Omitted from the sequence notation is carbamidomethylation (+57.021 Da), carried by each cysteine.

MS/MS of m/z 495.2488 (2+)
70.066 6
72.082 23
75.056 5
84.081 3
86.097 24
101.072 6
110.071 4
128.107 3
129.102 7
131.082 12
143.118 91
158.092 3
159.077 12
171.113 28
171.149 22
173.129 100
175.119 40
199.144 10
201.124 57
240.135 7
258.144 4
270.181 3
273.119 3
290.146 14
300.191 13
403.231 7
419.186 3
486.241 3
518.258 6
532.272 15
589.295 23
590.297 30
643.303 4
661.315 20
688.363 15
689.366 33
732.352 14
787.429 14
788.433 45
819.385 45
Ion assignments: y1 at 175.119, y2 at 290.146, y3 at 403.231, y4 at 532.272, y5 at 661.315, y6 at 732.352, y7 at 819.385, b2 at 171.113, b3 at 258.144, y1-NH3 at 158.092, y2-NH3 at 273.119, y5-H2O at 643.303, b3-H2O at 240.135, a2 at 143.118, precursor-H2O++ at 486.241, int SA-CO at 131.082, int SA at 159.077, immonium L/I at 86.097
Assignment: GISAEELDR 99%
Modifications: none; Elemental formula: C40H68N12O17; Calculated mass: 988.4825 Da; Matched intensity: 44%; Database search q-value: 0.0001; From protein: Zinc protease (FRAAL5752, Q0RDT2); Residues: 380-388; Organism: Frankia alni; Neutral mass: 988.483 Da; Residues the ladder does not order: G1-I2
Likely interfering peptide: TVVVAVEDR/2 at m/z 494.28, with b2 at 201.124, b3 at 300.191, y3 at 419.186, y4 at 518.258, y5 at 589.295, y6 at 688.363, y7 at 787.429

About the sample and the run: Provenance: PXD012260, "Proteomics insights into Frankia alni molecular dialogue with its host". The origin of the sample is Frankia alni ACN14a. For digestion, trypsin was used. The instrument used was Q Exactive.